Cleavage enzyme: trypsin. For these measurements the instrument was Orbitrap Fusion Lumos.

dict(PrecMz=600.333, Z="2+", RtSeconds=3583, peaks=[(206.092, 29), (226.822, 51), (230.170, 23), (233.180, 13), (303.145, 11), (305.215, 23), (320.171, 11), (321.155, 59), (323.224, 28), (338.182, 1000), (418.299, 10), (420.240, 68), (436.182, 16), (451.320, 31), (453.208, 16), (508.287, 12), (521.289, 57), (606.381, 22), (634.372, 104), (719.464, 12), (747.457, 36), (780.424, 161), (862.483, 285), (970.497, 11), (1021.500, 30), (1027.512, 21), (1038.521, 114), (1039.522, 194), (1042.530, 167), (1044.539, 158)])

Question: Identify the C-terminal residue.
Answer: Residue: arginine (R).

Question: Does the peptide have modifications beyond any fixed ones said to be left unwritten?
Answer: Yes. On the peptide: a TMTpro tag on the N-terminus.

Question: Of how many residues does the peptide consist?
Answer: It has 7 residues.

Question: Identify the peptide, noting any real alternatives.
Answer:
* [TMTpro]-DTLLDYR 98%

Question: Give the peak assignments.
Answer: 305.215 intact tag; 320.171 y2-H2O; 321.155 y2-NH3; 338.182 y2; 420.240 b1; 436.182 y3-NH3; 453.208 y3; 521.289 b2; 606.381 a3; 634.372 b3; 719.464 a4; 747.457 b4; 780.424 y6; 862.483 b5

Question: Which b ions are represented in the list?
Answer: b1, b2, b3, b4 and b5.

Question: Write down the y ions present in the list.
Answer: y2, y3 and y6.

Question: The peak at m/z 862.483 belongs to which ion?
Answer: The signal at m/z 862.483 corresponds to b5, namely the first 5 residues (DTLLD), charge 1+.

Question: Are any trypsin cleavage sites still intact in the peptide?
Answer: No missed cleavages.